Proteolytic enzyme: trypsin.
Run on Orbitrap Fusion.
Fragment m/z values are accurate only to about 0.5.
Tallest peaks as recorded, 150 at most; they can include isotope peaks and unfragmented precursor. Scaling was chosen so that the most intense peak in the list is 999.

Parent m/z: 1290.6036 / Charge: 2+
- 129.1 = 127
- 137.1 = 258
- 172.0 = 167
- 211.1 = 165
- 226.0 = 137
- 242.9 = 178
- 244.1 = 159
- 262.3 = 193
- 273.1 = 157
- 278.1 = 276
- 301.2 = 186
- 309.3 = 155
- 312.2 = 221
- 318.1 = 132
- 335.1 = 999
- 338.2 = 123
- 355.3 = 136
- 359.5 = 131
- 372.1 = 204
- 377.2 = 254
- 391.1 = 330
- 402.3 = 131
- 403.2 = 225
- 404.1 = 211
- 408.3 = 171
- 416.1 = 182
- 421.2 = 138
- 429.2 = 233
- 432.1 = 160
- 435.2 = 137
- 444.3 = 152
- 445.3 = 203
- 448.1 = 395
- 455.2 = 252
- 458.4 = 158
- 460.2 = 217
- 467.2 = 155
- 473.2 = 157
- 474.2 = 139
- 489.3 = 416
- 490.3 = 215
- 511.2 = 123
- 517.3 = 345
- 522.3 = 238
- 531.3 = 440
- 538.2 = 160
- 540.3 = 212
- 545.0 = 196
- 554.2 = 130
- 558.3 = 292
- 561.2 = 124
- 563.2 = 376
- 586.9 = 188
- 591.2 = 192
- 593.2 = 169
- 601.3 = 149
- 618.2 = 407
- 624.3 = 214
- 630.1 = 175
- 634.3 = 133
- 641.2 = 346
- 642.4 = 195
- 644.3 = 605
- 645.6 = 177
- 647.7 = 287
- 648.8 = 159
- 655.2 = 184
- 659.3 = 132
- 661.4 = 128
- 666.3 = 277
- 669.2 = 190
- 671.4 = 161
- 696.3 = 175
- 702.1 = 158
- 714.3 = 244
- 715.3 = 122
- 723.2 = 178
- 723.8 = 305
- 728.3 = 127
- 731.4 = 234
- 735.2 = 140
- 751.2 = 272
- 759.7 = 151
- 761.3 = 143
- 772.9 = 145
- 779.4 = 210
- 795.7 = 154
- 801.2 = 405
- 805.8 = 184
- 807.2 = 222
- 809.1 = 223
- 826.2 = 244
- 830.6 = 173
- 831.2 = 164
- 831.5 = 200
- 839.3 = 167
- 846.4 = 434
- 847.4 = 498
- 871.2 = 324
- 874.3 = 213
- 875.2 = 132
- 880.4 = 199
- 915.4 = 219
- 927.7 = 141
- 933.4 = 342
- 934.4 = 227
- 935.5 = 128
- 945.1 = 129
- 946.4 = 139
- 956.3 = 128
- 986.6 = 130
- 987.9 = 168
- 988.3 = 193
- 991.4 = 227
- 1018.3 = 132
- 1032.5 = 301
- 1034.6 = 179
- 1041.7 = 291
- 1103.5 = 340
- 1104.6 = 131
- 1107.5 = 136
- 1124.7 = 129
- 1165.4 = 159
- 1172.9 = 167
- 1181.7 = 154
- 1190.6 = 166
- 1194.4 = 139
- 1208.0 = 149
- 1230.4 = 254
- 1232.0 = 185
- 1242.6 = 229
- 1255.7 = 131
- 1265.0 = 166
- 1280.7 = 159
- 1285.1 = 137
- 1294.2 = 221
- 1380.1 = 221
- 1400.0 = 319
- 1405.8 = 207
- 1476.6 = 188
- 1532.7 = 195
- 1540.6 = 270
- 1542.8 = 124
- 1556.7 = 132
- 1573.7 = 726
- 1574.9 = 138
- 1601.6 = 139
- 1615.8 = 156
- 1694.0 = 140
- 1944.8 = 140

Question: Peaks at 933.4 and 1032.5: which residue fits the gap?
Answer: The residue matching the gap of 99.1 is valine (V), residue mass 99.1.

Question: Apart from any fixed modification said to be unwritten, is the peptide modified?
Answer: Yes. To be listed: carbamidomethylation on C8.

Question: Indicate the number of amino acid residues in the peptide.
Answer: The peptide is 23 residues long.

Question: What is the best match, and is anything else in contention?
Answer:
* GNYLVNWC(cam)PASQSAVSDLEVENK (0.99)

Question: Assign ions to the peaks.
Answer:
y4: 489.3
y5: 618.2
y6: 731.4
y7: 846.4
y8: 933.4
y9: 1032.5
y10: 1103.5
y11: 1190.6
y14: 1476.6
y15: 1573.7
b2: 172.0
b3: 335.1
b4: 448.1
b6: 661.4
b7: 847.4
y3-H2O: 372.1
y5-NH3: 601.3
y6-NH3: 714.3
y8-H2O: 915.4
y15-NH3: 1556.7
b3-NH3: 318.1
b6-NH3: 644.3
b18-H2O: 1944.8
y6-NH3 M+1: 715.3
y8 M+1: 934.4

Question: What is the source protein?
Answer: Valine--tRNA ligase (valS, Q10YZ0), residues 175 to 197.

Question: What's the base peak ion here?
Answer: That peak, m/z 335.1, is b3: the first 3 residues (GNY), charge 1+.